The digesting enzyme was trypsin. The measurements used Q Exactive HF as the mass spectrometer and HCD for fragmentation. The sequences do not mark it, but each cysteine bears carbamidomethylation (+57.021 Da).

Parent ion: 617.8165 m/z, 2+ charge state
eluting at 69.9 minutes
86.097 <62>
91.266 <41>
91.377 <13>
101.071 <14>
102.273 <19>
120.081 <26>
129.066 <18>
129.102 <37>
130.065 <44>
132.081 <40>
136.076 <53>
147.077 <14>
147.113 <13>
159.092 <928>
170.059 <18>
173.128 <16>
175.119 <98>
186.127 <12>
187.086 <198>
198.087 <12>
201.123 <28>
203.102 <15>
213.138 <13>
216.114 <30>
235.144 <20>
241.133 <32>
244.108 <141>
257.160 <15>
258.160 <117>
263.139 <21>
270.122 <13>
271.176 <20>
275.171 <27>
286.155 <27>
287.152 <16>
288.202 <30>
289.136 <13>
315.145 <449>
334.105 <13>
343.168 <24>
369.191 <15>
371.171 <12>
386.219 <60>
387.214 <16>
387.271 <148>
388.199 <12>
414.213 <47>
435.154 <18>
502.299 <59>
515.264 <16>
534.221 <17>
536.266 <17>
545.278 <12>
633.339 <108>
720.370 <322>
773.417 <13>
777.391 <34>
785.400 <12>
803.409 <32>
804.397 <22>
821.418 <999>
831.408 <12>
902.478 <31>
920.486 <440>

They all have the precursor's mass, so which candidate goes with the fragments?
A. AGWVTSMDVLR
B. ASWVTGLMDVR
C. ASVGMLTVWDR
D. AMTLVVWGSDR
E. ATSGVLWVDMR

Answer: A

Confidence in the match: secure, 99%
Fragment ions: 86.097: Imm-L/I, 101.071: a2, 129.066: b2, 159.092: Imm-W, 173.128: internal VT-CO, 175.119: y1, 201.123: internal VT, 216.114: internal GW-CO, 244.108: internal GW, 258.160: internal WV-CO, 271.176: y2-NH3, 286.155: internal WV, 287.152: a3, 288.202: y2, 315.145: b3, 334.105: internal SMD, 386.219: a4, 387.271: y3, 414.213: b4, 435.154: internal TSMD, 502.299: y4, 515.264: b5, 545.278: y9-NH3 2+, 633.339: y5, 720.370: y6, 803.409: y7-H2O, 804.397: y7-NH3, 821.418: y7, 902.478: y8-H2O, 920.486: y8